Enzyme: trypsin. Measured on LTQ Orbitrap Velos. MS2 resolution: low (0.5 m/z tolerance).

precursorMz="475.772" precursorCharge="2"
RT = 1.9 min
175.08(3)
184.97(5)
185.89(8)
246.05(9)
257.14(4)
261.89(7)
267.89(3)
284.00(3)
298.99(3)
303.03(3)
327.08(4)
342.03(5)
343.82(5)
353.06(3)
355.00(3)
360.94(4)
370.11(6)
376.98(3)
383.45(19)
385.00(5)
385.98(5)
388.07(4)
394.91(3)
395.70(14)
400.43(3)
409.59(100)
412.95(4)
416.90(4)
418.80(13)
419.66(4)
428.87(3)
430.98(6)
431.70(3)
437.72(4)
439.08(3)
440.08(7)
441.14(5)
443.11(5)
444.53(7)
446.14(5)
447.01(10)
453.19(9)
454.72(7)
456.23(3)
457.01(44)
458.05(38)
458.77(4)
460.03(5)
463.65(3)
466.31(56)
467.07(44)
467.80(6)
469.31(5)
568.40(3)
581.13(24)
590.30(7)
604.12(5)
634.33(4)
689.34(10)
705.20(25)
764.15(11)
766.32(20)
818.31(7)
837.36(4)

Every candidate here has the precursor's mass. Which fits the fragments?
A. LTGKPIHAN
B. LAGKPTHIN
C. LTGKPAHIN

Which one? B, LAGKPTHIN. Match counts for b and y ions: 6 for A, 16 for B and 11 for C.

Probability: 0.90
Interpreted peaks: 184.97 = b2; 246.05 = y2; 370.11 = b4; 383.45 = y7^2+; 409.59 = b8^2+; 466.31 = precursor-18^2+; 581.13 = y5; 705.20 = b7; 766.32 = y7; 818.31 = b8; 837.36 = y8